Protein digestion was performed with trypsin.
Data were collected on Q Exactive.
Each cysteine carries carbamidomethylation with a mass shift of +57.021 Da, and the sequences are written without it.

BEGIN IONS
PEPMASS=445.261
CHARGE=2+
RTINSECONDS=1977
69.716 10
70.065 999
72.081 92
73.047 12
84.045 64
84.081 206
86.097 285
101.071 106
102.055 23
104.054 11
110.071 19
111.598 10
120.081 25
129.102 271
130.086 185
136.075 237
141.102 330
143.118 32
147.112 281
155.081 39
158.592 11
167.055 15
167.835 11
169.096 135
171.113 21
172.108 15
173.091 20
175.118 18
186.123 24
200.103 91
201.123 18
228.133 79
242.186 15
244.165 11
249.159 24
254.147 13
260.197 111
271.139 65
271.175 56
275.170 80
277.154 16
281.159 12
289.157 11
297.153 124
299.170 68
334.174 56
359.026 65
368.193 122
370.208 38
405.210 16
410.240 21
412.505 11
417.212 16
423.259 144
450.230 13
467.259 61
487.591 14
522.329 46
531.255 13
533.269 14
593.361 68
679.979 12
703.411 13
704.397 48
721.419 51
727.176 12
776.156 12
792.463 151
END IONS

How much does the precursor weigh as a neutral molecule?
Result 888.507 Da; calc: (m/z − 1.00728) × 2.

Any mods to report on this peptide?
No, nothing to report.

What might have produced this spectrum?
PAQAVYLK
Confidence in the match: near certain
Not ruled out: n/a

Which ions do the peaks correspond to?
70.065 [imm(P)] | 72.081 [imm(V)] | 84.045 [imm(Q-NH3)] | 84.081 [imm(K-NH3)] | 86.097 [imm(L/I)] | 101.071 [imm(Q)] | 129.102 [y(1)-H2O] | 130.086 [y(1)-NH3] | 136.075 [imm(Y)] | 141.102 [a(2)] | 143.118 [int(AV-CO)] | 147.112 [y(1)] | 169.096 [b(2)] | 171.113 [int(AV)] | 172.108 [int(AQ-CO)] | 200.103 [int(AQ)] | 242.186 [y(2)-H2O] | 249.159 [int(YL-CO)] | 260.197 [y(2)] | 271.139 [int(AQA)] | 277.154 [int(YL)] | 297.153 [b(3)] | 299.170 [int(QAV)] | 334.174 [int(AVY)] | 368.193 [b(4)] | 370.208 [int(AQAV)] | 423.259 [y(3)] | 450.230 [b(5)-NH3] | 467.259 [b(5)] | 522.329 [y(4)] | 593.361 [y(5)] | 704.397 [y(6)-NH3] | 721.419 [y(6)] | 792.463 [y(7)]

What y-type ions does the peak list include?
y1, y2, y3, y4, y5, y6 and y7.

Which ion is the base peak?
At m/z 70.065 the ion is imm(P), which denotes the immonium ion of proline.